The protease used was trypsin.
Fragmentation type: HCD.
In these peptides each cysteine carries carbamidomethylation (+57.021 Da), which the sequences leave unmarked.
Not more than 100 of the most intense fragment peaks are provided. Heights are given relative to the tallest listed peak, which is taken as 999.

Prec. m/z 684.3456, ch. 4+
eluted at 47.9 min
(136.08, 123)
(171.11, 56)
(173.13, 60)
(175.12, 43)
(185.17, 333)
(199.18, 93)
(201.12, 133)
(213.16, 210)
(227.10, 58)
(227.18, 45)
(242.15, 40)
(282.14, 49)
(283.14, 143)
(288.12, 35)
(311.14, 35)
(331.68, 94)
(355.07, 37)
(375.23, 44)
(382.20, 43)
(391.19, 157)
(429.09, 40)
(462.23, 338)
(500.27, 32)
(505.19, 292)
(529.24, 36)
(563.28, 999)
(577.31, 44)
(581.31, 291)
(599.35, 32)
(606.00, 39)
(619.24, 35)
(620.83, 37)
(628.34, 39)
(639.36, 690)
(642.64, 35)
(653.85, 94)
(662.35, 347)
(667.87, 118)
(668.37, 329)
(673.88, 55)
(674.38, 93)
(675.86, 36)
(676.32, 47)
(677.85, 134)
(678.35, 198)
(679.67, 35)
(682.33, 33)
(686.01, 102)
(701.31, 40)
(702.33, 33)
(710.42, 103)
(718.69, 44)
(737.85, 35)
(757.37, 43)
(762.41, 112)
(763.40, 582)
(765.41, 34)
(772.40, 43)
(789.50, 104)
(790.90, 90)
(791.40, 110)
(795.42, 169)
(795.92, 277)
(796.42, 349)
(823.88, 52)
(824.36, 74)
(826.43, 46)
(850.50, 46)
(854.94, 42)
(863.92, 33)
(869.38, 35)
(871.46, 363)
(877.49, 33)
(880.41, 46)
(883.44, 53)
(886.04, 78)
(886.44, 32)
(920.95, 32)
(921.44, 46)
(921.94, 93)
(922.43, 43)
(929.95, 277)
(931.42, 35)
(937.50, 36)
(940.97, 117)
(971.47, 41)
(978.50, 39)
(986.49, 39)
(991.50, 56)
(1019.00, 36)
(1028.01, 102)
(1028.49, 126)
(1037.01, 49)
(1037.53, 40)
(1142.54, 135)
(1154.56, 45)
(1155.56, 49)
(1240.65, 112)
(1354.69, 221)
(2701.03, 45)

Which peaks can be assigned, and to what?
{"136.08": "Imm-Y", "171.11": "int. AV", "173.13": "int. VT-CO", "175.12": "y1", "185.17": "a2", "201.12": "int. VT", "213.16": "b2", "227.10": "int. PE", "282.14": "y5^2", "288.12": "int. TDA", "331.68": "y6^2", "382.20": "y7^2", "391.19": "y3", "462.23": "y4", "500.27": "b5", "505.19": "int. PEYN(+0.98)", "529.24": "int. DREQ", "563.28": "y5", "599.35": "b6", "620.83": "b11^2", "662.35": "y6", "677.85": "b12^2", "678.35": "b12^2 13C", "682.33": "y12-NH3^2", "763.40": "y7", "790.90": "b14^2", "791.40": "b14^2 13C", "863.92": "b15-NH3^2", "920.95": "b16-H2O^2", "921.44": "b16-NH3^2", "921.94": "b16-NH3^2 13C", "929.95": "b16^2", "986.49": "b17^2", "991.50": "y9", "1028.01": "b18-H2O^2", "1028.49": "b18-NH3^2", "1037.01": "b18^2", "1154.56": "y10", "1155.56": "y10 13C", "1240.65": "b11", "1354.69": "b12"}

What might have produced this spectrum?
LVTDAVLDREQNPEYN(+0.98)ITVTATDR
Est. probability: 99%

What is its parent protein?
Protocadherin gamma-B4 (PCDHGB4, Q9UN71), residues 402 to 425.

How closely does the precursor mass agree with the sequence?
Since the calculated m/z is 684.3437, the error works out to +2.8 ppm.

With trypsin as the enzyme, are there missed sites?
1 found, after R9.

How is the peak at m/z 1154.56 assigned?
The ion observed at m/z 1154.56 is y10. It represents the last 10 residues (YNITVTATDR), charge 1+.